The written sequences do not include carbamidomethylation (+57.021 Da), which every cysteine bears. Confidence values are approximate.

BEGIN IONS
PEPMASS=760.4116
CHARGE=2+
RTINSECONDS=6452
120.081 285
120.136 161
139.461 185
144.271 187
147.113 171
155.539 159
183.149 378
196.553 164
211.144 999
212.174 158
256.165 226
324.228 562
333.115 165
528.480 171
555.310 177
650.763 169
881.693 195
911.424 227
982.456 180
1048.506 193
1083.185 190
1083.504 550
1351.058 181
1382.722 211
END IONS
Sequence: LPLITAGGPAYGFDK
ID confidence: 0.90
Mods: none | Formula: C72H110N16O20 | Theoretical neutral mass: 1518.8082 Da | Mass error: +0.3 ppm | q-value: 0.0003 | Protein match: Guanylate cyclase (LOC115592881, A0A671XQT5) | Protein positions: 127-141 | Measured neutral mass: 1518.809 Da | Order not fixed by the main ion series: L1-P2, G7-D14
Fragment matches: {"imm F": 120.08, "y1": 147.11, "a2": 183.15, "b2": 211.14, "b3": 324.23, "y9": 911.42, "y10": 982.46, "y11": 1083.50}

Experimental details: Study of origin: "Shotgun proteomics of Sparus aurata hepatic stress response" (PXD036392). Origin (species): Sparus aurata. Proteolytic enzyme: trypsin. MS used: Q Exactive.